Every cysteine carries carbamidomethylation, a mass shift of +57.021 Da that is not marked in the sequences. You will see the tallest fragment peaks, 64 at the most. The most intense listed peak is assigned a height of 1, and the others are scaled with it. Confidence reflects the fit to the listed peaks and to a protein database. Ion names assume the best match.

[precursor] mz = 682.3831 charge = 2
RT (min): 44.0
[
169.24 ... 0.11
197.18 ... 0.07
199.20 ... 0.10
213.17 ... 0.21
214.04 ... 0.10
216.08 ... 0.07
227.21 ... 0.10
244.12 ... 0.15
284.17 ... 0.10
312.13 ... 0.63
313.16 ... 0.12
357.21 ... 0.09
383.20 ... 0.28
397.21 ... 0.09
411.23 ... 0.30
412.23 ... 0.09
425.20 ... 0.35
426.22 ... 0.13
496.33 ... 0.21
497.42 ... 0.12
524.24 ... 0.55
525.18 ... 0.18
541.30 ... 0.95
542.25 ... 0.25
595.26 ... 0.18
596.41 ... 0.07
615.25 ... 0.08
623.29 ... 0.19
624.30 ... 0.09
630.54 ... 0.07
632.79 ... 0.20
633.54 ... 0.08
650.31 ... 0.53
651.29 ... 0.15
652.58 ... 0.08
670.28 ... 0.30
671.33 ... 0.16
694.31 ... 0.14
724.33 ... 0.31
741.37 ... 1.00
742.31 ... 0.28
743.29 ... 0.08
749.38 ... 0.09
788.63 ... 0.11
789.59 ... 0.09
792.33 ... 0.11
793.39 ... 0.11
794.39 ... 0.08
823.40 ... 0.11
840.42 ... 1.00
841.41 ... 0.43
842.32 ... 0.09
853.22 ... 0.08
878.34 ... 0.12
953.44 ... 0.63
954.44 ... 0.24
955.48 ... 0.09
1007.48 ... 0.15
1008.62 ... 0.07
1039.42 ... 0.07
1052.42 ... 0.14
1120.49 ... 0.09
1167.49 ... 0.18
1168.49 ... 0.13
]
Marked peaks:
- 541.30: y5
- 670.28: y6
- 741.37: y7
- 840.42: y8
- 953.44: y9
- 1052.42: y10
- 1167.49: y11
- 632.79: y12 2+
- 197.18: b2
- 312.13: b3
- 411.23: b4
- 524.24: b5
- 623.29: b6
- 694.31: b7
- 823.40: b8
- 724.33: y7-NH3
- 169.24: a2
- 284.17: a3
- 383.20: a4
- 496.33: a5
- 412.23: b4 isotope
- 525.18: b5 isotope
- 542.25: y5 isotope
- 624.30: b6 isotope
- 671.33: y6 isotope
- 742.31: y7 isotope
- 841.41: y8 isotope
- 954.44: y9 isotope
- 1168.49: y11 isotope
Rank 1: VPDVLVAEPPTAR (confidence 0.99)
PTMs: none; Calculated monoisotopic mass: 1362.7507 Da; Matched intensity: 68%; Bond coverage: 8 of 12; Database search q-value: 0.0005; Residues whose order the peaks leave open: P9-R13

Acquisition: Taxonomy: Sus scrofa domesticus. Porcine articular cartilage explants were injured (cut) or left uninjured and cultured to study how damaged cartilage surfaces integrate. Newly synthesized proteins were labelled by pulsed SILAC (heavy arginine and lysine for 7 days after a light pre-culture) and the integration tissue was analysed by proteomics. The sample: material: articular cartilage explant; medium: SILAC DMEM with 10% dialyzed FBS, heavy arginine and lysine. The peptides result from digestion with trypsin. The peptide ions were fragmented by HCD; the mass spectrometer was Orbitrap Fusion Lumos. Low-resolution MS/MS; allow 0.5 m/z on fragment masses.